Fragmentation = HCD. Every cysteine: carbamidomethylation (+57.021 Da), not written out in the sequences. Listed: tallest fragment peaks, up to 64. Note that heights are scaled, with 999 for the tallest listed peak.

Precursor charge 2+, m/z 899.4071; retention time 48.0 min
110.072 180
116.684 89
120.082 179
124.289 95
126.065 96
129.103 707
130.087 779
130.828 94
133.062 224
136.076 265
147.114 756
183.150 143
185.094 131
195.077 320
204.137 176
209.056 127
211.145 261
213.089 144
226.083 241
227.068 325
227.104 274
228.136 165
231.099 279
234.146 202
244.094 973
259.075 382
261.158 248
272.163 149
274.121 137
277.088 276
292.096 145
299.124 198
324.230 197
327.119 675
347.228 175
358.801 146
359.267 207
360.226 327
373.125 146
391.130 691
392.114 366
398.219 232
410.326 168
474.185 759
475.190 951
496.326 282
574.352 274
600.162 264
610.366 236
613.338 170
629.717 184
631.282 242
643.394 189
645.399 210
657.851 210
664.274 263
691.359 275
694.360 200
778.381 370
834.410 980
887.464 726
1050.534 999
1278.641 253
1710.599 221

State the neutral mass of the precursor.
Applying (m/z − 1.00728) × 2 yields 1796.800 Da.

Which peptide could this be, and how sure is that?
DQM(ox)EDLYEDFHIVK (confident, 99%)

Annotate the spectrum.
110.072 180 Imm-H
116.684 89 n/a
120.082 179 Imm-F
124.289 95 n/a
126.065 96 n/a
129.103 707 y1-H2O
130.087 779 y1-NH3
130.828 94 n/a
133.062 224 n/a
136.076 265 Imm-Y
147.114 756 y1
183.150 143 n/a
185.094 131 n/a
195.077 320 n/a
204.137 176 n/a
209.056 127 n/a
211.145 261 n/a
213.089 144 n/a
226.083 241 b2-H2O
227.068 325 b2-NH3
227.104 274 n/a
228.136 165 n/a
231.099 279 n/a
234.146 202 n/a
244.094 973 b2
259.075 382 n/a
261.158 248 n/a
272.163 149 n/a
274.121 137 n/a
277.088 276 n/a
292.096 145 n/a
299.124 198 n/a
324.230 197 n/a
327.119 675 n/a
347.228 175 n/a
358.801 146 n/a
359.267 207 y3
360.226 327 n/a
373.125 146 n/a
391.130 691 b3
392.114 366 int. M(ox)ED
398.219 232 int. FHI
410.326 168 n/a
474.185 759 n/a
475.190 951 n/a
496.326 282 y4
574.352 274 n/a
600.162 264 n/a
610.366 236 n/a
613.338 170 n/a
629.717 184 n/a
631.282 242 n/a
643.394 189 y5
645.399 210 n/a
657.851 210 n/a
664.274 263 n/a
691.359 275 n/a
694.360 200 n/a
778.381 370 n/a
834.410 980 n/a
887.464 726 y7
1050.534 999 y8
1278.641 253 y10
1710.599 221 n/a